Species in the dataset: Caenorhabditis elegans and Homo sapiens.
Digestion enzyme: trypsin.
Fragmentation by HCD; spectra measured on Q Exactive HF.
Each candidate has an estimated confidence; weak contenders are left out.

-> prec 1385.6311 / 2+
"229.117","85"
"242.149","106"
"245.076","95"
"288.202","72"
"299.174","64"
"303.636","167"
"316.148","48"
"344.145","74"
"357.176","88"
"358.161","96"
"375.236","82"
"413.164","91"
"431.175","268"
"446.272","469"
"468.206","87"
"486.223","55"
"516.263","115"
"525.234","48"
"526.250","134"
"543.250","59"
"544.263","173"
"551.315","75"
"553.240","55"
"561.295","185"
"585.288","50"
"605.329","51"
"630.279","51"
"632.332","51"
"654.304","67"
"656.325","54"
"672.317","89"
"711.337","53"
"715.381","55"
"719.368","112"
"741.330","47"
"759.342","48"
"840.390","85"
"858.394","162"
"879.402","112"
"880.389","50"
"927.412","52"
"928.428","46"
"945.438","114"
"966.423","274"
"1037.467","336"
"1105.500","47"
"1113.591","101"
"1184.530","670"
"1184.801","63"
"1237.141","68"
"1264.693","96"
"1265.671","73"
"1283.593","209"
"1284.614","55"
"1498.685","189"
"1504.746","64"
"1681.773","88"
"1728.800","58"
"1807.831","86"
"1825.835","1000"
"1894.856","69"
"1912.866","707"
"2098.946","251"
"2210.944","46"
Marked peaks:
| m/z | ion |
|---|---|
| 288.202 | y2 +IR |
| 375.236 | y3 +S |
| 446.272 | y4 +A |
| 561.295 | y5 +D |
| 632.332 | y6 +A |
| 719.368 | y7 +S |
| 879.402 | y8 +C(+57.02) |
| 966.423 | y9 +S |
| 1037.467 | y10 +A |
| 1184.530 | y11 +F |
| 1283.593 | y12 +V |
| 1498.685 | y14 +NT |
| 1728.800 | y16 +TE |
| 1825.835 | y17 +P |
| 1912.866 | y18 +S |
| 2098.946 | y19 +W |
| 316.148 | b3 +SVE |
| 431.175 | b4 +D |
| 544.263 | b5 +L |
| 672.317 | b6 +Q |
| 858.394 | b7 +W |
| 945.438 | b8 +S |
| 741.330 | y14-NH3++ |
| 1807.831 | y17-H2O |
| 1894.856 | y18-H2O |
| 1105.500 | y20-NH3++ |
| 413.164 | b4-H2O |
| 526.250 | b5-H2O |
| 654.304 | b6-H2O |
| 840.390 | b7-H2O |
| 927.412 | b8-H2O |
| 516.263 | a5 |
| 229.117 | int. VE |
| 242.149 | int. LQ |
| 245.076 | int. ED |
| 344.145 | int. VED |
| 357.176 | int. DLQ |
| 358.161 | int. EDL |
Top candidate: SVEDLQWSPTENTVFASC(+57.02)SADASIR
Confidence in the match: confident
Modified residues: carbamidomethylation on C18; Chemical formula: C117H180N32O44S; Bond coverage: 19 of 24; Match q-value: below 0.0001; Protein match: Glutamate-rich WD repeat-containing protein 1 (GRWD1, Q9BQ67); Location: 263-287; Species: Homo sapiens